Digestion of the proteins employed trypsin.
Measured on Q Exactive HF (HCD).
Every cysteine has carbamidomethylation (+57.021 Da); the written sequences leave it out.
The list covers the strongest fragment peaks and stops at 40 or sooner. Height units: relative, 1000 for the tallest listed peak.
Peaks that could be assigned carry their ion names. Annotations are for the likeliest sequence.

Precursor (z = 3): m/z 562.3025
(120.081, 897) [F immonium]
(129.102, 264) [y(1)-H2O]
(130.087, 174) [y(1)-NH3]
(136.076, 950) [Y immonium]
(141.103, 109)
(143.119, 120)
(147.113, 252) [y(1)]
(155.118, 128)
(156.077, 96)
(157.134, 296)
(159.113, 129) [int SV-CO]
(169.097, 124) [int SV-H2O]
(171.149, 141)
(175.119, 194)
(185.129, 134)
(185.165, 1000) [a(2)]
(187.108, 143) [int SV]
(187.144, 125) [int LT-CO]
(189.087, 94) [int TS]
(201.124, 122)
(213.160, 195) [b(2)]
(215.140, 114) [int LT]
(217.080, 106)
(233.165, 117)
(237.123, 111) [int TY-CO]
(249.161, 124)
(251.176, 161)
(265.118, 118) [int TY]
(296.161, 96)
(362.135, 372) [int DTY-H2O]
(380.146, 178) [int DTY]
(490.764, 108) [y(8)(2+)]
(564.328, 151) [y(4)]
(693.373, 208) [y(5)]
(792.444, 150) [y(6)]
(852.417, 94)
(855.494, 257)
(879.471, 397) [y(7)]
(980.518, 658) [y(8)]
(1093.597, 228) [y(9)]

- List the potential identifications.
  LVDTYLTSVEFNRK
Probability correct: 99%

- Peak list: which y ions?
  y1, y4, y5, y6, y7, y8 and y9.